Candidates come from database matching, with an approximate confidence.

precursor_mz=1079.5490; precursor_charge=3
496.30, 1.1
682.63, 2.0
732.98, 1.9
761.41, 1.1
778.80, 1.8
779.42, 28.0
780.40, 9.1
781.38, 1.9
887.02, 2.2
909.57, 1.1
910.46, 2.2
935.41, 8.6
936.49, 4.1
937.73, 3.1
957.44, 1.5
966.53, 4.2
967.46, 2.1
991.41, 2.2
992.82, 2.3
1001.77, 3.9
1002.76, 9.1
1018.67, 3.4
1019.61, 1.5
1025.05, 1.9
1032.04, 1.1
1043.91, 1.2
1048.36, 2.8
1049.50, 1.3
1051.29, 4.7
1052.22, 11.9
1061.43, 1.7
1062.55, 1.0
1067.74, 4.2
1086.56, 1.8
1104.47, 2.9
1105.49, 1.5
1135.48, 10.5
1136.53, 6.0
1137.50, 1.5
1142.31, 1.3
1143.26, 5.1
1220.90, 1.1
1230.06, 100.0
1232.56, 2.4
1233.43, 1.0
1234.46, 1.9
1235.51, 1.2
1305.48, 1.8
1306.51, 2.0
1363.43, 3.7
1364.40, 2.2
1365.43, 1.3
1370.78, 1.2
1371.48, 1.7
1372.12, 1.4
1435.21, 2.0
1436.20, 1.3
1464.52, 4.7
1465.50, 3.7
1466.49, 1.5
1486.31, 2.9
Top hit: (+229.16)-GSSATGSDVIQMTPQEIAVSLRPGEQTTF
Estimated confidence: 0.99
Molecular formula: C135[13C]4H227N36[15N]O49S
Calculated monoisotopic mass: 3235.6234 Da
Precursor mass error: +0.6 ppm
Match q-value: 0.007
Organism: Mus musculus
Termini: one end was not made by the enzyme
Fragment annotation:
779.42,y7
780.40,y7 M+1
887.02,y16++
935.41,y8
936.49,y8 M+1
966.53,b17++
991.41,b9
992.82,b18-H2O++
1002.76,y18++
1048.36,y9
1049.50,y9 M+1
1104.47,b10
1105.49,b10 M+1
1135.48,y10
1136.53,y10 M+1
1230.06,b22++
1232.56,b11
1233.43,b11 M+1
1464.52,b13
1465.50,b13 M+1

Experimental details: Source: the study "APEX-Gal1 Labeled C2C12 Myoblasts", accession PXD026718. The sample was prepared from Mus musculus. Recorded for this sample: strain: C2C12; material: myoblast cells; treatment: APEX-galectin-1 proximity labeling; extract: streptavidin enrichment of biotinylated proteins. Proteolytic enzyme: trypsin. Recorded with CID fragmentation (instrument: Orbitrap Fusion). Expect fragment mass errors of up to 0.5 m/z.